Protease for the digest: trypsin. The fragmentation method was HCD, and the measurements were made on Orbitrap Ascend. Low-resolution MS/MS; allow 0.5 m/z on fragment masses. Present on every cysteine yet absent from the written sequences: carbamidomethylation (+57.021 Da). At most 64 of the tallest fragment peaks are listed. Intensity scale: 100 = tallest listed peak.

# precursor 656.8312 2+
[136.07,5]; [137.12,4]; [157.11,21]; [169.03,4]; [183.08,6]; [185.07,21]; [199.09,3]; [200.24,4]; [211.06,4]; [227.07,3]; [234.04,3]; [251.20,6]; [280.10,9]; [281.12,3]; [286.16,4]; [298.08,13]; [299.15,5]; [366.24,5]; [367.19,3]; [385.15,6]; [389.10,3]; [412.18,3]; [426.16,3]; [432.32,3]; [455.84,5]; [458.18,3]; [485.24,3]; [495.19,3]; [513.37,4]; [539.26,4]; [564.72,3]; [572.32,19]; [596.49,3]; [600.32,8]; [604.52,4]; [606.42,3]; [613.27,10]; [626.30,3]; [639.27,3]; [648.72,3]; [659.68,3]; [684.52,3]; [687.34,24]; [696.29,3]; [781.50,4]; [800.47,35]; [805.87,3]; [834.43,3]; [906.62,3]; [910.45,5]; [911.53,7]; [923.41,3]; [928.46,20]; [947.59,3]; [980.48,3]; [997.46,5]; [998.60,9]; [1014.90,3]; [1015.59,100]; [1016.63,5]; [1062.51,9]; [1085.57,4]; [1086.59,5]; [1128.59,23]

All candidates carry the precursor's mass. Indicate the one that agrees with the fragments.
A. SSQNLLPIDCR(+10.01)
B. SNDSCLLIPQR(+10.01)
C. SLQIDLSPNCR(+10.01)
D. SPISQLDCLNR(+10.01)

Select D (SPISQLDCLNR(+10.01)).

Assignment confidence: secure
Peaks accounted for: y2 (299.15), y3 (412.18), y4 (572.32), y5 (687.34), y6 (800.47), y7 (928.46), y8 (1015.59), y10++ (613.27), b3 (298.08), b4 (385.15), b5 (513.37), b6 (626.30), y7-H2O (910.45), y7-NH3 (911.53), b3-H2O (280.10), b5-H2O (495.19), a2 (157.11), a5 (485.24), b2 or y1 (185.07), y9 or b10 (1128.59), y8 M+1 (1016.63)